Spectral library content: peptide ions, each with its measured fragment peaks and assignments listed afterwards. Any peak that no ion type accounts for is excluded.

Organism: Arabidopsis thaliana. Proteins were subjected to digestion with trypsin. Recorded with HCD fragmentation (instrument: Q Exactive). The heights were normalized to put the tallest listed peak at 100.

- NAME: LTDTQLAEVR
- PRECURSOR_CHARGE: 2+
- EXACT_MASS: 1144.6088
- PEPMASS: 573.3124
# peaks
84.045:9.74 imm E-18
86.097:100.00 imm L/I
101.071:14.58 imm Q
102.055:10.93 imm E
158.092:8.97 y1-17
175.119:40.48 y1
187.144:31.52 a2
189.086:5.55 int TD-28
197.128:11.59 b2-18
201.087:4.04 int AE
212.104:5.00 int TQ-18
215.139:21.07 b2
217.081:5.91 int TD
230.113:7.07 int TQ
274.186:18.95 y2
312.154:6.55 b3-18
327.129:7.57 int DTQ-18
345.136:5.03 int DTQ
403.227:5.94 y3
474.267:17.58 y4
587.351:18.65 y5
698.393:6.22 y6-17
715.405:13.83 y6
816.451:17.08 y7
931.475:33.91 y8
1032.527:12.90 y9
Posterior probability: 99%